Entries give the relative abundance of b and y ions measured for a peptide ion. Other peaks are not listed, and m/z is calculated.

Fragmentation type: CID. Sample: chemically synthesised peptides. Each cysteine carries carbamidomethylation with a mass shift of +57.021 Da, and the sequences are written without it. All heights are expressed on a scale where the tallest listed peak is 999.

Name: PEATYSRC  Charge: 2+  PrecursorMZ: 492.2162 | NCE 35
179.0485 20 y1
227.1026 430 b2
293.1261 40 y4(2+)
298.1397 130 b3
335.1496 50 y2
399.1874 70 b4
403.1956 30 b7(2+)
422.1816 150 y3
562.2507 40 b5
585.2449 280 y4
686.2927 320 y5
757.3298 999 y6
805.3839 20 b7
886.3723 100 y7

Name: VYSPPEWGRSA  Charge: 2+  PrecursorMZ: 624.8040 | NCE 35
263.1390 120 b2
350.1711 120 b3
390.2096 100 y4
401.6957 30 y7(2+)
450.2221 999 y8(2+)
493.7382 579 y9(2+)
536.7642 30 b9(2+)
544.2766 20 b5
575.2698 30 y10(2+)
576.2889 70 y5
580.2802 190 b10(2+)
673.3192 40 b6
705.3315 30 y6
802.3842 70 y7
859.3985 50 b7
899.4370 250 y8
986.4690 280 y9

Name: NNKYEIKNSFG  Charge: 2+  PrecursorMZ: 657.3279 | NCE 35
223.1077 50 y2
229.0931 80 b2
276.6425 10 y5(2+)
310.1397 40 y3
325.1506 20 b5(2+)
357.1881 110 b3
381.6927 30 b6(2+)
424.1827 60 y4
445.7402 30 b7(2+)
479.2375 20 y8(2+)
502.7616 140 b8(2+)
520.2514 280 b4
543.2849 260 y9(2+)
546.2776 120 b9(2+)
552.2776 559 y5
600.3064 180 y10(2+)
619.8118 200 b10(2+)
649.2940 529 b5
665.3617 270 y6
762.3781 519 b6
794.4043 410 y7
890.4730 180 b7
957.4677 999 y8
1004.5160 50 b8
1085.5626 190 y9
1091.5480 70 b9

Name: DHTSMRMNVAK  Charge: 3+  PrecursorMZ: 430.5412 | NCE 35
147.1128 30 y1
253.0931 140 b2
354.1408 10 b3
425.2253 999 y7(2+)
468.7413 50 y8(2+)
487.2026 60 b8(2+)
519.2651 360 y9(2+)
536.7368 120 b9(2+)
572.2133 170 b5

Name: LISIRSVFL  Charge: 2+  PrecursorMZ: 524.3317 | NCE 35
227.1754 180 b2
279.1703 300 y2
314.2074 30 b3
378.2387 20 y3
385.2502 20 b7(2+)
411.2476 50 y7(2+)
427.2915 40 b4
458.7844 310 b8(2+)
465.2708 30 y4
467.7896 30 y8(2+)
583.3926 50 b5
621.3719 50 y5
670.4246 20 b6
734.4559 40 y6
769.4930 539 b7
821.4880 999 y7
916.5615 180 b8
934.5720 10 y8